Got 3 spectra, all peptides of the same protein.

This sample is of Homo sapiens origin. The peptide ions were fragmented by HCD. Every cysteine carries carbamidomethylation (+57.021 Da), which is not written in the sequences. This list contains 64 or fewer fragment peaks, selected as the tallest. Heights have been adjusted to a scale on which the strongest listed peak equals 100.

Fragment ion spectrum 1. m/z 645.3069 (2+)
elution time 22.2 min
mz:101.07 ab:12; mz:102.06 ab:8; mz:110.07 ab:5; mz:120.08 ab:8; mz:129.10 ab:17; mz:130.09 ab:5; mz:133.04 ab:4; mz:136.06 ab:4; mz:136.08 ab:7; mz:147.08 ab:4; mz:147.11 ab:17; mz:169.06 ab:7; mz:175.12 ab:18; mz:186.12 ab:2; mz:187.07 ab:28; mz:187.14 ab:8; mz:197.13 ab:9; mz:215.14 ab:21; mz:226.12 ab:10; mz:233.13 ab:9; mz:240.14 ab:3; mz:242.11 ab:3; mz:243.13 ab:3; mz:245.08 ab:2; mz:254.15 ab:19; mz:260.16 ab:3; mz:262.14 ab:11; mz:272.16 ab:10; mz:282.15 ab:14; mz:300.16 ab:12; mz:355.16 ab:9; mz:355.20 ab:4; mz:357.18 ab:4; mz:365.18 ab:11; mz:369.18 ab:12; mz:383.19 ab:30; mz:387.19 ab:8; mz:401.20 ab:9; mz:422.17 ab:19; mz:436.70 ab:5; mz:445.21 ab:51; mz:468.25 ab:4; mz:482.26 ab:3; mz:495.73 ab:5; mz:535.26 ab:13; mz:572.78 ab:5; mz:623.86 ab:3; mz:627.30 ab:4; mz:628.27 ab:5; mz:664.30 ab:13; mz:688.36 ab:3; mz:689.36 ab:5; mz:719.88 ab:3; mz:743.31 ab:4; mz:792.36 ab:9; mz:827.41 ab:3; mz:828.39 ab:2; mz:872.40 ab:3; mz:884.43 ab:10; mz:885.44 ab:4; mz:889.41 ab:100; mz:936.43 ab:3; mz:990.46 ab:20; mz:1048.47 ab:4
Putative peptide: EGLTPQEICDK
Certainty: 99%
Close rivals: none
Fragment ions: 889.41: y7, 445.21: y7 2+, 383.19: b4-H2O, 187.07: b2, 215.14: int LT, 990.46: y8, 422.17: y3, 147.11: y1, 129.10: y1-H2O, 282.15: b3-H2O, 535.26: y4, 664.30: y5, 300.16: b3, 101.07: immonium Q, 262.14: y2, 226.12: int PQ, 272.16: a3, 355.16: int PQE, 792.36: y6, 401.20: b4, 197.13: int LT-H2O, 102.06: a1, 187.14: int LT-CO, 169.06: b2-H2O, 130.09: y1-NH3, 436.70: y7-NH3 2+, 495.73: y8 2+, 743.31: int PQEICD, 468.25: int PQEI, 133.04: immonium C(cam), 243.13: int EI

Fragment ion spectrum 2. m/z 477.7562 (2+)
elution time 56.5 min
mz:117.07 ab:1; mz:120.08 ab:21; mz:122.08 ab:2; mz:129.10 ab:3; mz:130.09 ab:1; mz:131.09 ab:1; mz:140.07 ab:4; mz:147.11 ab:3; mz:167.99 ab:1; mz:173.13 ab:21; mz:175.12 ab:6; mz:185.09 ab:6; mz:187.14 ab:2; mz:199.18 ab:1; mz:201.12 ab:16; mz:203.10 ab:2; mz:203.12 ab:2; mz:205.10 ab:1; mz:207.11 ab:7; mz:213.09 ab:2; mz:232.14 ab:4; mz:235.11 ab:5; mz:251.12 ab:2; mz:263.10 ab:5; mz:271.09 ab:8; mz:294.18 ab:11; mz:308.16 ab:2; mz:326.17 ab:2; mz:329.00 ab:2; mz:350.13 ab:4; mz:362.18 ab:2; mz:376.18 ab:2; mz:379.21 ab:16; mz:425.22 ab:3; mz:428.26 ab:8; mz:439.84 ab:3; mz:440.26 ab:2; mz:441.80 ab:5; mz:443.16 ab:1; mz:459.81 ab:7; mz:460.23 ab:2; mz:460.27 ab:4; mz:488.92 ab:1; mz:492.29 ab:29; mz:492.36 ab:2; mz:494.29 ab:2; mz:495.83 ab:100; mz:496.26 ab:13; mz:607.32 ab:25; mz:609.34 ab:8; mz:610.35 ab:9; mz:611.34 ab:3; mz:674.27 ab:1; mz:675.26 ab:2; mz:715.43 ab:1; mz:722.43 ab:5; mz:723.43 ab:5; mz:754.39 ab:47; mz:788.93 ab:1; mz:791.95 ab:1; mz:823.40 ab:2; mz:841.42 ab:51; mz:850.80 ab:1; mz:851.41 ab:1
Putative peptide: ISFDIFGR
Certainty: 99%
Close rivals: none
Fragment ions: 841.42: y7, 754.39: y6, 492.29: y4, 607.32: y5, 173.13: a2, 120.08: immonium F, 201.12: b2, 379.21: y3, 207.11: int SF-CO, 175.12: y1, 235.11: int SF, 263.10: int FD, 350.13: int SFD, 232.14: y2, 823.40: y7-H2O, 362.18: y3-NH3, 376.18: int FDI
Apparently also in the isolation window: ETLLAMFK/2 at m/z 476.76, with 147.11: y1, 294.18: y2, 425.22: y3, 496.26: y4, 609.34: y5, 722.43: y6

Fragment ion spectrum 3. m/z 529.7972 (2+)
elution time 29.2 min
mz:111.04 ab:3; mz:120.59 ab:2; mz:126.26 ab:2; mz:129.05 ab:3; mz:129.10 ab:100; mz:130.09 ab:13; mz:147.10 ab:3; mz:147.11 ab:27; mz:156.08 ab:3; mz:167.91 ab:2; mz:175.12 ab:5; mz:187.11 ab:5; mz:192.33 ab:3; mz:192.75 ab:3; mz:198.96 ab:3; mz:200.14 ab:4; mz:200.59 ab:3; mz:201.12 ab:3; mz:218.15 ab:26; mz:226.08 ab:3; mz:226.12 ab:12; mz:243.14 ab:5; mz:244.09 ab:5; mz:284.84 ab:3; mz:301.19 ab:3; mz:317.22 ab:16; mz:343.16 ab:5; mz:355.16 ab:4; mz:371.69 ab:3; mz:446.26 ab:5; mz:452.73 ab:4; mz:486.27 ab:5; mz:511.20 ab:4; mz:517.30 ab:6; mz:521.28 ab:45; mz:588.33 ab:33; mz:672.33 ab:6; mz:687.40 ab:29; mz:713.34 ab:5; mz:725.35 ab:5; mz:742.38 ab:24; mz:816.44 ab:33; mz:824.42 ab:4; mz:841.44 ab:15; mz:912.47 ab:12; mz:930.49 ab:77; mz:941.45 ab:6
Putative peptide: KNEVAAEVAK
Certainty: 99%
Close rivals: none
Fragment ions: 129.10: y1-H2O, 930.49: y9, 521.28: p-NH3 2+, 816.44: y8, 588.33: y6, 687.40: y7, 147.11: y1, 218.15: y2, 742.38: b7, 317.22: y3, 841.44: b8, 130.09: y1-NH3, 226.12: b2-NH3, 912.47: b9, 517.30: y5, 243.14: b2, 446.26: y4, 343.16: int NEV, 244.09: int NE, 725.35: b7-NH3, 824.42: b8-NH3, 200.14: y2-H2O, 355.16: b3-NH3, 226.08: int NE-H2O, 371.69: b7 2+, 201.12: y2-NH3

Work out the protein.
Methionine--tRNA ligase, cytoplasmic (MARS1, P56192).

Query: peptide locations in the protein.
EGLTPQEICDK (325-335), ISFDIFGR (349-356), KNEVAAEVAK (866-875).

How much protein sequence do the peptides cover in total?
3% (29 of 900 residues).